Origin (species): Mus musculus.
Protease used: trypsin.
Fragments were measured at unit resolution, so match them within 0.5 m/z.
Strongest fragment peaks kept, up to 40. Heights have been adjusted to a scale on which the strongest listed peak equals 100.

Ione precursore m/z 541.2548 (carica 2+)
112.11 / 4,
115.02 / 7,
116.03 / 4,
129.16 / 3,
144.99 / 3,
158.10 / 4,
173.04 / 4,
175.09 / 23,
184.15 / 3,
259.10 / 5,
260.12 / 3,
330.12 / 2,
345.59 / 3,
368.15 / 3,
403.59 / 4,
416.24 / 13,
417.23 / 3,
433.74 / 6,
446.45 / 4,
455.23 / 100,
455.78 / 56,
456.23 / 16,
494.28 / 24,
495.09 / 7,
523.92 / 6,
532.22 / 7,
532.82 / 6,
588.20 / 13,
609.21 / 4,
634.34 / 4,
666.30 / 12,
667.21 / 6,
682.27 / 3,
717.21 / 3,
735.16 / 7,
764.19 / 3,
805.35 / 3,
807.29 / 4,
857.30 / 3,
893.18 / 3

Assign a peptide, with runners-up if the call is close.
* GDSRGDFATR (99%)

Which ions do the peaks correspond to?
144.99: a2, 158.10: y1-NH3, 173.04: b2, 175.09: y1, 259.10: y2-NH3, 330.12: y3-NH3, 416.24: b4, 417.23: b4 M+1, 455.23: y8++, 494.28: y4, 495.09: y4 M+1, 532.22: precursor-H2O++, 588.20: b6, 609.21: y5, 666.30: y6, 667.21: y6 M+1, 717.21: b7-H2O, 735.16: b7, 805.35: y7-NH3

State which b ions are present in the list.
b2, b4, b6 and b7.

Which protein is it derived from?
Fibrinogen alpha chain (Fga, E9PV24), residues 281 to 290; number of other genes with the same peptide: 1.